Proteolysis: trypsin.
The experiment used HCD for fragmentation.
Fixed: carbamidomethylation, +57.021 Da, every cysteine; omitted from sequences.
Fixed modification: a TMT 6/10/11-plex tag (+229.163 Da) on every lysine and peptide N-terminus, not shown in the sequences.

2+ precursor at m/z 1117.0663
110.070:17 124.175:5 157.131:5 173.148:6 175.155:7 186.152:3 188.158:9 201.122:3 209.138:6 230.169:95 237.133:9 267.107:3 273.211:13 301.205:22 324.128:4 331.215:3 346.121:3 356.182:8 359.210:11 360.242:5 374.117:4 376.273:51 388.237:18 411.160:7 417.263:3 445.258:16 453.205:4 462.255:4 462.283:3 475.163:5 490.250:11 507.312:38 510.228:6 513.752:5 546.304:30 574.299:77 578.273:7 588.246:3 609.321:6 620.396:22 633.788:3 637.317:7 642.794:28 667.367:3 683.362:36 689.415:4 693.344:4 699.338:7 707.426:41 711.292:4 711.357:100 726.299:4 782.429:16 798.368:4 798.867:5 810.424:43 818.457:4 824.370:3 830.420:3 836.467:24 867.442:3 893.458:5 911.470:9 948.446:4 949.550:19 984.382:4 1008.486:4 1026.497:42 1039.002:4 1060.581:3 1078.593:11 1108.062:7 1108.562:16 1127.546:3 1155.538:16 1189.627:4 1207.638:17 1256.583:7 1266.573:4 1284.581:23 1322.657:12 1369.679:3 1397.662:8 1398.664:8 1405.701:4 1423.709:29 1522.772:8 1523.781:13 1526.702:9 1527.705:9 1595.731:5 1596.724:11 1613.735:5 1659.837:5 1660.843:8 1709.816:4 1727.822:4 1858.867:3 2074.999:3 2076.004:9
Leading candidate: ASGEHVTDEEIESLMK, almost certain, 99%
Formula: C89[13C]8H159N21[15N]2O34S | Theoretical neutral mass: 2232.1350 Da | Backbone bonds with an ion: 15 of 15 | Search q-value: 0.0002 | Neutral mass: 2232.118 Da | Order not fixed by the main ion series: none
Peak labels:
- immonium H, 110.070
- int. VT, 201.122
- int. HV-28, 209.138
- tag ion, 230.169
- int. HV, 237.133
- int. EH, 267.107
- a1, 273.211
- b1, 301.205
- int. GEH, 324.128
- int. TDE, 346.121
- a2, 360.242
- int. DEE, 374.117
- y1, 376.273
- b2, 388.237
- int. SGEH, 411.160
- a3, 417.263
- b3, 445.258
- int. HVTD, 453.205
- int. TDEE, 475.163
- y2, 507.312
- b8^2+, 513.752
- a4, 546.304
- b4, 574.299
- b9^2+, 578.273
- y3, 620.396
- b10-18^2+, 633.788
- b10^2+, 642.794
- a5, 683.362
- y4-18, 689.415
- b5-18, 693.344
- b11^2+, 699.338
- y4, 707.426
- b5, 711.357
- a6, 782.429
- b13-18^2+, 798.368
- b13-18^2+ isotope, 798.867
- b6, 810.424
- y5-18, 818.457
- y12^2+, 830.420
- y5, 836.467
- b7-18, 893.458
- b7, 911.470
- y6, 949.550
- b8-18, 1008.486
- b8, 1026.497
- y7-18, 1060.581
- y7, 1078.593
- parent-18^2+, 1108.062
- parent-17^2+, 1108.562
- a9, 1127.546
- b9, 1155.538
- y8-18, 1189.627
- y8, 1207.638
- a10, 1256.583
- b10-18, 1266.573
- b10, 1284.581
- y9, 1322.657
- b11, 1397.662
- b11 isotope, 1398.664
- y10-18, 1405.701
- y10, 1423.709
- y11, 1522.772
- y11 isotope, 1523.781
- b12, 1526.702
- b12 isotope, 1527.705
- b13-18, 1595.731
- b13, 1613.735
- y12, 1659.837
- y12 isotope, 1660.843